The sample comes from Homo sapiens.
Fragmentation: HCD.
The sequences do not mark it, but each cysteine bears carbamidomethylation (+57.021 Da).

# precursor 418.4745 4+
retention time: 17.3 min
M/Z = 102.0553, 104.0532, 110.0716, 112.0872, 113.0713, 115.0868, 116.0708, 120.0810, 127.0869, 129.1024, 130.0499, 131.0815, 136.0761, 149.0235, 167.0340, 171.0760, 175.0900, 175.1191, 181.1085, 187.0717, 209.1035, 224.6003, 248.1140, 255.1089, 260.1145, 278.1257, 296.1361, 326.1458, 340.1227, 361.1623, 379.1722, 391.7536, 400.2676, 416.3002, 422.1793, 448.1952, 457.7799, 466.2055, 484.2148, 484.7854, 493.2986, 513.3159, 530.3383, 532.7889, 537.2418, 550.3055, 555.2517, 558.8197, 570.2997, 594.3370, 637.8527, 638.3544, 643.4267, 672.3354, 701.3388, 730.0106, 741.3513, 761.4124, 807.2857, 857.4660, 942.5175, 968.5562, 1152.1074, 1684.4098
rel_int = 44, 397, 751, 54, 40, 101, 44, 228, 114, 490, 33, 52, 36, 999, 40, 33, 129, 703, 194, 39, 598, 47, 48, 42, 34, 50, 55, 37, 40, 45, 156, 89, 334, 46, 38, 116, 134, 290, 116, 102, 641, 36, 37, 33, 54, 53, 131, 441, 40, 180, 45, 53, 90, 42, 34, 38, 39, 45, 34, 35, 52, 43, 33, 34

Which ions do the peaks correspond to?
y1 (175.1191), y3 (416.3002), y4 (530.3383), y5 (643.4267), y6 2+ (400.2676), y7 2+ (457.7799), y8 2+ (493.2986), y9 2+ (558.8197), y10 2+ (594.3370), y11 2+ (637.8527), b2 (209.1035), b3 (296.1361), b5 (484.2148), b6 (555.2517), b8 2+ (379.1722), y4-NH3 (513.3159), y6-NH3 2+ (391.7536), y8-NH3 (968.5562), y8-NH3 2+ (484.7854), y9-NH3 2+ (550.3055), b5-H2O (466.2055), b6-H2O (537.2418), a2 (181.1085), internal AD (187.0717), imm. M (104.0532), imm. H (110.0716), imm. R-NH3 (112.0872), y11 2+ isotope (638.3544)

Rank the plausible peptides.
HASTSAMADRINIKR, 99%

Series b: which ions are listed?
b2, b3, b5, b6 and b8.